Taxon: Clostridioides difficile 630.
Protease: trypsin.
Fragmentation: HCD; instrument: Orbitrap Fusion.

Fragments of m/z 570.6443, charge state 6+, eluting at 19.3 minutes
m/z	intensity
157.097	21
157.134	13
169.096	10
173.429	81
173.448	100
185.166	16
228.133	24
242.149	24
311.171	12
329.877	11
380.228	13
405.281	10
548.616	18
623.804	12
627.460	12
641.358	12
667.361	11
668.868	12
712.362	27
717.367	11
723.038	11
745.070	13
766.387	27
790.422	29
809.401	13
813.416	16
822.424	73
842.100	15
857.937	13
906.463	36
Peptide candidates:
1. VGAIVQTVKPEQTQKPAPPGKHTM[+15.9949]LPHQEGAK - 60%
Neutral mass: 3417.822 Da
Assignments: 822.424 -> y(15)++, 906.463 -> y(17)++, 790.422 -> y(15)-CH4SO++, 712.362 -> int PEQTQK, 766.387 -> y(7), 242.149 -> int GAI, 228.133 -> b(3), 157.097 -> b(2), 548.616 -> y(15)+++, 813.416 -> y(15)-H2O++, 380.228 -> int PPGK, 809.401 -> y(22)+++, 857.937 -> y(16)++, 623.804 -> y(11)-H2O++